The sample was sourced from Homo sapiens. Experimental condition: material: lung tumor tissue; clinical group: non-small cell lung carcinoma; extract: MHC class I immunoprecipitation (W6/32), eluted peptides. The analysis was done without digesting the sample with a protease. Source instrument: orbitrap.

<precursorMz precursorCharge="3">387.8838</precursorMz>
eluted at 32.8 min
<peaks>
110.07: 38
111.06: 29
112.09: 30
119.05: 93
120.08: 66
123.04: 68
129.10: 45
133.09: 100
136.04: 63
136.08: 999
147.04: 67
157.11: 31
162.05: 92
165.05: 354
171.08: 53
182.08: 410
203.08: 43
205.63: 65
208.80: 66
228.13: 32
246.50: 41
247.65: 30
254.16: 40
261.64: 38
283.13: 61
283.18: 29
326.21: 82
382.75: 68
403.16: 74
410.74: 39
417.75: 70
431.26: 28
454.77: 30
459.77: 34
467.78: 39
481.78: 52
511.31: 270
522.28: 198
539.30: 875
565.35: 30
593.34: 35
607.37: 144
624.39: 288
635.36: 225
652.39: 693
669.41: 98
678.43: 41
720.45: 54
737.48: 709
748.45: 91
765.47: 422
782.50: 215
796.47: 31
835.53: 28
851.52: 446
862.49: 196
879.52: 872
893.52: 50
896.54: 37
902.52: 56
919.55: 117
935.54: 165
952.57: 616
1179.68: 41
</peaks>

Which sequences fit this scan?
RPREIINTY
Estimated confidence: almost certain
Lower-ranked matches: none

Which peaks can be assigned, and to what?
R-NH3 immonium 112.09; Y immonium 136.08; y1 182.08; b3 2+ 205.63; int. IN 228.13; b2 254.16; b4-NH3 2+ 261.64; y2 283.13; b7-H2O 2+ 431.26; b8-H2O 2+ 481.78; a4 511.31; b4-NH3 522.28; b4 539.30; a5 624.39; b5-NH3 635.36; b5 652.39; a6 737.48; b6-NH3 748.45; b6 765.47; a7 851.52; b7-NH3 862.49; b7 879.52

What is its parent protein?
Pre-mRNA-splicing factor SYF1 (XAB2, Q9HCS7), residues 370 to 378.

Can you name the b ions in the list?
b2, b3, b4, b5, b6 and b7.